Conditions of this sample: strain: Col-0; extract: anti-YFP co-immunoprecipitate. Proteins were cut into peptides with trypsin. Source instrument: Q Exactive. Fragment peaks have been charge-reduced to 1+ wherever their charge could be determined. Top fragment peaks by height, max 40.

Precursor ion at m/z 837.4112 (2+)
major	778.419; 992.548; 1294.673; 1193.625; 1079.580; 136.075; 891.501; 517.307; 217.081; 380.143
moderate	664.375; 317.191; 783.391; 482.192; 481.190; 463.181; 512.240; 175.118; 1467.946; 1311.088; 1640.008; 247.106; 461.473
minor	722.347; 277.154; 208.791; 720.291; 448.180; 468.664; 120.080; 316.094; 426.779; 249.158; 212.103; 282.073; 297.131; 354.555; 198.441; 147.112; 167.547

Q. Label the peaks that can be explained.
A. 175.118 -> y1 +R, 317.191 -> y3 +AA, 517.307 -> y5 +SL, 664.375 -> y6 +F, 778.419 -> y7 +N, 891.501 -> y8 +I, 992.548 -> y9 +T, 1079.580 -> y10 +S, 1193.625 -> y11 +N, 1294.673 -> y12 +T, 217.081 -> b2 +TD, 380.143 -> b3 +Y, 481.190 -> b4 +T, 463.181 -> b4-H2O, 120.080 -> imm F, 136.075 -> imm Y

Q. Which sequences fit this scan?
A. TDYTNSTINFSLAAR
Probability correct: 0.99
Runners-up: -

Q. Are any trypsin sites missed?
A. No missed sites.